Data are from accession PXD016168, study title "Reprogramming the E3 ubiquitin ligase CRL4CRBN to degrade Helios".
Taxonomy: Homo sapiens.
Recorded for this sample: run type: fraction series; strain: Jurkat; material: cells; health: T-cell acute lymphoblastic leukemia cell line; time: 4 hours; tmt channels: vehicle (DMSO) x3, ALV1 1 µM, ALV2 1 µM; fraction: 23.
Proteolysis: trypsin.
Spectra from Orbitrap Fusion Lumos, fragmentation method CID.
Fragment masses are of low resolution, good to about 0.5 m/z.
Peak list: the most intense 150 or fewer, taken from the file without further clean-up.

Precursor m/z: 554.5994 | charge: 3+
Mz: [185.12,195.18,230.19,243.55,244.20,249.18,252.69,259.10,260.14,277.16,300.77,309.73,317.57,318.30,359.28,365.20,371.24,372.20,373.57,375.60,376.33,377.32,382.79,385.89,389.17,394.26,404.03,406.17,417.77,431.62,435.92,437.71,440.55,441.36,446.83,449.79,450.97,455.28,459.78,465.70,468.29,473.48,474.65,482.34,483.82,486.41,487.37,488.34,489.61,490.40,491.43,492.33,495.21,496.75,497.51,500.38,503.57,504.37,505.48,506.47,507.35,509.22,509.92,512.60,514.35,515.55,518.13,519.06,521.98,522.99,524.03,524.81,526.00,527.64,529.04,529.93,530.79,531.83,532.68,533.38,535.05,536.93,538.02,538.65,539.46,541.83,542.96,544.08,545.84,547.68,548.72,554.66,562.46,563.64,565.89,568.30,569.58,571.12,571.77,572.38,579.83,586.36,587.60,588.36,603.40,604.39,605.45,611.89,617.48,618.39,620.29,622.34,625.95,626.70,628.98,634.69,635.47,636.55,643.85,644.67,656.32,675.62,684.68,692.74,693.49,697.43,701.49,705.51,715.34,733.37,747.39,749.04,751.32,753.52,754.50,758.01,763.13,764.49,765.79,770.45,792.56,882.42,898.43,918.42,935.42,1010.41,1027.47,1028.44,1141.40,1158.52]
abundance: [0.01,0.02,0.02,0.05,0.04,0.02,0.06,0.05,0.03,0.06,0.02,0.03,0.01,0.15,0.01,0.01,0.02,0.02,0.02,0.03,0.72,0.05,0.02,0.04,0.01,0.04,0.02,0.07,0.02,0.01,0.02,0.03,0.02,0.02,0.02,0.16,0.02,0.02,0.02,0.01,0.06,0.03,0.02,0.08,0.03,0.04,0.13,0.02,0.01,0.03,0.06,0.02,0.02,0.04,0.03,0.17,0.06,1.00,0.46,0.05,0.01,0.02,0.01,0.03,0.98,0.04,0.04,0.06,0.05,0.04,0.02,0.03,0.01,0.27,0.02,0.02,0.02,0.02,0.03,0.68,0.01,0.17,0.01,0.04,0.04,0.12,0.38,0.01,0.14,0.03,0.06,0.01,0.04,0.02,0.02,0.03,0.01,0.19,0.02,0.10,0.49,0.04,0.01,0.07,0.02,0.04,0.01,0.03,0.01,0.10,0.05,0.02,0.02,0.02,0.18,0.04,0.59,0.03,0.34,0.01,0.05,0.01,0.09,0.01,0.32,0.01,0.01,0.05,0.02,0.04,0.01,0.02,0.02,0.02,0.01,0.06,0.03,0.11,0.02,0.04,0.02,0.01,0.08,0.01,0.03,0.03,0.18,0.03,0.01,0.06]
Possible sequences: {"M[Oxidation]EELHNQEMQK[TMT6plex]": "99%"}
Explained intensity: 55%
Bonds covered: 10 of 10
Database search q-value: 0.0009
From protein: Splicing factor, proline- and glutamine-rich (SFPQ, P23246)
Location: 549-559
Species: Homo sapiens
Measured neutral mass: 1660.776 Da
Residues the ladder does not order: none
Peak identities:
y2 504.37
b8^2 514.35
y1 376.33
y3 635.47
b9^2 579.83
b10^2 643.85
y9^2 693.49
b9-18^2 or b9-17^2 571.12
y8^2 628.98
b8 1027.47
b7^2 449.79
y3^2 318.30
y2-17 487.37
y4 764.49
y3-17 618.39
y7^2 572.38
y9-18^2 684.68
b7 898.43
b3 406.17
b2 277.16
b9 1158.52
y10^2 758.01
b5 656.32
b2-18 259.10
y1 13C 377.32
b6 770.45
y2-18 486.41
b8 13C 1028.44
y3 13C 636.55
y2-17 13C 488.34
y5^2 446.83